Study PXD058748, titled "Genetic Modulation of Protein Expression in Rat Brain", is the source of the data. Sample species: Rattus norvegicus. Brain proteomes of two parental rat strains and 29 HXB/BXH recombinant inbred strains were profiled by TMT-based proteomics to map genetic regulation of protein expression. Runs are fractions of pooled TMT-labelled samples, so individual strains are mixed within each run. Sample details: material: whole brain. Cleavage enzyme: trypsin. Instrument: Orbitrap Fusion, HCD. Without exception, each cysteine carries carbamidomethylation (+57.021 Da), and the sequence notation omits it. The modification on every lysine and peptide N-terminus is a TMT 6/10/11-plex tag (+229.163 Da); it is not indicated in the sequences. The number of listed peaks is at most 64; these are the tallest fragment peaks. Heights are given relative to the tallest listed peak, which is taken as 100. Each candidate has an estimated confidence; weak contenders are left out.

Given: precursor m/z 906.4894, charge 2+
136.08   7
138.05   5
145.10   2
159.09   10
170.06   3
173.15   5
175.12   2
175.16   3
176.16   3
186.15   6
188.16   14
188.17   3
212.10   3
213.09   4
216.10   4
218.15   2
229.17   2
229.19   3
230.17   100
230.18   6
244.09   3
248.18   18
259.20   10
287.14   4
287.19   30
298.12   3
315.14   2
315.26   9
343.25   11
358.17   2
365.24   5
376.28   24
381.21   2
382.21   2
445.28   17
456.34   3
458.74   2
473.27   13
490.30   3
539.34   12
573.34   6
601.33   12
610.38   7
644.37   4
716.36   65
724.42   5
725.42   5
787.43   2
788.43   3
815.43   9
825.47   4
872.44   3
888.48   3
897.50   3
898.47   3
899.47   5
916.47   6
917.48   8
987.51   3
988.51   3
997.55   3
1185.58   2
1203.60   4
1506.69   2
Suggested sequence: GWQDVTATNAYK
Match probability: 99%
Next best: none
Modified residues: only the fixed ones
Monoisotopic mass: 1810.9619 Da
Error: +1.3 ppm
Backbone bonds with an ion: 11 of 11
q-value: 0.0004
Protein: Tumor protein D52 (Tpd52, A0ABK0LBP7)
Protein positions: 224-235
Taxon: Rattus norvegicus
Neutral mass: 1810.964 Da
Annotated peaks: 230.17 (tag ion) | 716.36 (b4) | 287.19 (b1) | 376.28 (y1) | 445.28 (a2) | 473.27 (b2) | 539.34 (y2) | 601.33 (b3) | 159.09 (immonium W) | 259.20 (a1) | 815.43 (b5) | 610.38 (y3) | 136.08 (immonium Y) | 573.34 (a3) | 916.47 (b6) | 724.42 (y4) | 216.10 (internal TN) | 825.47 (y5) | 287.14 (internal ATN) | 244.09 (internal QD) | 988.51 (b7 M+1) | 997.55 (y7) | 888.48 (a6) | 987.51 (b7) | 898.47 (b6-H2O) | 358.17 (internal ATNA) | 787.43 (a5) | 1185.58 (b9-NH3) | 315.14 (internal WQ)